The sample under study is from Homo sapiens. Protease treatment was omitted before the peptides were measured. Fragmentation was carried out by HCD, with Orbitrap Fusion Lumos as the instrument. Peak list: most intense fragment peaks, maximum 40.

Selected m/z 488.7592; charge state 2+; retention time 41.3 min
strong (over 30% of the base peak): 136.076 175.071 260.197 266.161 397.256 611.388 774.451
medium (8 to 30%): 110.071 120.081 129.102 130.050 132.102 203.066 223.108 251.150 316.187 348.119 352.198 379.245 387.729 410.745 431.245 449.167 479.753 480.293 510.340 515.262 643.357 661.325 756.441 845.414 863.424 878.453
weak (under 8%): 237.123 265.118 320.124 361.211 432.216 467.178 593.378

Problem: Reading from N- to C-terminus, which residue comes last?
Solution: That is leucine or isoleucine (L/I).

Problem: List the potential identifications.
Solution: {"DSYTLHKI": 0.99}

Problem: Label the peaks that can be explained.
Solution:
- 110.071: immonium H
- 132.102: y1+
- 136.076: immonium Y
- 175.071: a2+
- 203.066: b2+
- 237.123: int(YT-CO)
- 251.150: int(LH)
- 260.197: y2+
- 265.118: int(YT)
- 266.161: int(HK)
- 348.119: b3-H2O+
- 352.198: int(TLH)
- 379.245: y3-H2O+
- 387.729: y6++
- 397.256: y3+
- 431.245: y7++
- 449.167: b4-H2O+
- 467.178: b4+
- 479.753: prec-H2O++
- 480.293: int(TLHK)
- 510.340: y4+
- 515.262: int(YTLH)
- 593.378: y5-H2O+
- 611.388: y5+
- 756.441: y6-H2O+
- 774.451: y6+
- 845.414: b7+

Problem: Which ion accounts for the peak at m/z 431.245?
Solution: The m/z 431.245 peak is y7++, meaning the last 7 residues (SYTLHKI), charge 2+.

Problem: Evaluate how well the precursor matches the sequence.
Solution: Error in ppm: +1.3 (calculated m/z 488.7585).

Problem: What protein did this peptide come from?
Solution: 26S proteasome regulatory subunit 8 (PSMC5, P62195), residues 119 to 126.